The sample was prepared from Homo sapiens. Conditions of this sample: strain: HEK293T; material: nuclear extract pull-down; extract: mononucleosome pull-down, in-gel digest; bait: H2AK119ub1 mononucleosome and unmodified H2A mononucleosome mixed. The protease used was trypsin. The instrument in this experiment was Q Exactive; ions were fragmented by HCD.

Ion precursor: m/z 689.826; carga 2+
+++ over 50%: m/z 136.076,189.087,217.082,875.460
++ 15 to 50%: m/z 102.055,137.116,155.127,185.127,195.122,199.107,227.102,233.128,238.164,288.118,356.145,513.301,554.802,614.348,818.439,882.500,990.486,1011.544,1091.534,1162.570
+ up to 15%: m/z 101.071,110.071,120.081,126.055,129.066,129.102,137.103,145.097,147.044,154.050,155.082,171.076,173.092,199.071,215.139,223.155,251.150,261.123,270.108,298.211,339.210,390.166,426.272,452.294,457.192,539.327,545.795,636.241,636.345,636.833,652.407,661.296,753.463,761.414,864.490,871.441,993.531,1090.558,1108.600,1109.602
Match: SEATDGGFTSQIR(+10) (secure)
PTMs: a heavy SILAC label on R13
Chemical formula: C50[13C]6H89N13[15N]4O23
Calculated mass: 1377.6400 Da
Intensity explained: 49%
Protein: ATPase family AAA domain-containing protein 5 (ATAD5, Q96QE3)
Precursor neutral mass: 1377.637 Da
Peak labels:
101.071	imm(Q)
102.055	imm(E)
120.081	imm(F)
145.097	int(AT-CO)
155.082	int(AT-H2O)
173.092	int(AT)
185.127	y1
189.087	a2
199.071	b2-H2O
217.082	b2
270.108	b3-H2O
288.118	b3
298.211	y2
426.272	y3
513.301	y4
614.348	y5
761.414	y6
818.439	y7
875.460	y8
990.486	y9
1091.534	y10
1162.570	y11